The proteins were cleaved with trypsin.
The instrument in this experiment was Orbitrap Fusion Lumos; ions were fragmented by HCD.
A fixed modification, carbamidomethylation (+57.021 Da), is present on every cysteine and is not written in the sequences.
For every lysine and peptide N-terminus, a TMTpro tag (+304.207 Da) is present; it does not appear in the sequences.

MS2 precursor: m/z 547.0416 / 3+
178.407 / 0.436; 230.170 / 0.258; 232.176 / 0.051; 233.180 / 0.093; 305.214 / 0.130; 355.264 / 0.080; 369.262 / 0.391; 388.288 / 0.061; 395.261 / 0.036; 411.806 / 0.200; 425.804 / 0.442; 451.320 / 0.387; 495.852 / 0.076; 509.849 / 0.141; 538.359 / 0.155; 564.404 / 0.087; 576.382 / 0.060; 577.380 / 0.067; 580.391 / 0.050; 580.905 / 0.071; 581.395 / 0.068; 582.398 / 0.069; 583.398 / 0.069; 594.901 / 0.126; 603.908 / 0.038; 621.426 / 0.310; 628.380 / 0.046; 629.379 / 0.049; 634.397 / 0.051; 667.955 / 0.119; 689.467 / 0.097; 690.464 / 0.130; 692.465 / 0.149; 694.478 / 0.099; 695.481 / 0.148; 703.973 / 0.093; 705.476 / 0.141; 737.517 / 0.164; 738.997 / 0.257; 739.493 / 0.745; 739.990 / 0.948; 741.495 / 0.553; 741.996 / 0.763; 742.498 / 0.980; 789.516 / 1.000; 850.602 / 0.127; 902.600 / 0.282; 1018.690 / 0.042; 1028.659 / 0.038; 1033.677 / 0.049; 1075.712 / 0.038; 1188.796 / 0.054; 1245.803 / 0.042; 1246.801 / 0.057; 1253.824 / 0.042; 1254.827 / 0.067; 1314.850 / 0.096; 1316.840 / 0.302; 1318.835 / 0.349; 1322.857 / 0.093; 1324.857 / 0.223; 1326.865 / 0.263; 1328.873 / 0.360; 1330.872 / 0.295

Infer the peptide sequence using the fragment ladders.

Charge 3+ and m/z 547.0416 put the neutral mass of the precursor at 1638.103 Da.

Here is the y series, read from the C-terminus and starting from water plus a proton (19.018):
y1 451.320: +432.302 = K(+304.21)
y2 564.404: +113.084 = L/I
y3 621.426: +57.022 = G
y4 692.465: +71.039 = A
y5 789.516: +97.051 = P
y6 902.600: +113.084 = L/I
What remains between the final y ion and the whole peptide (MH+)? 736.51 = K(+304.21) with the terminal +304.21

In the b series, reading runs from the N-terminus and begins at a proton (1.007):
b1 737.517: +736.510 = K(+304.21) with the terminal +304.21
b2 850.602: +113.085 = L/I
b4 1018.690: +168.088 = possibly A + P (order not shown)
b5 1075.712: +57.022 = G
b6 1188.796: +113.084 = L/I
Between the last b ion and the whole peptide (MH+ - H2O): 432.30 = K(+304.21)

Matched to KLPAGIK, 1638.101 Da calc. The ladders do not distinguish L from I.

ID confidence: very strong, 99%
Peak identities:
305.214 tag ion
369.262 b1++
395.261 y5++
425.804 b2++
451.320 y1
509.849 b4++
538.359 b5++
564.404 y2
594.901 b6++
621.426 y3
692.465 y4
737.517 b1
789.516 y5
850.602 b2
902.600 y6
1018.690 b4
1075.712 b5
1188.796 b6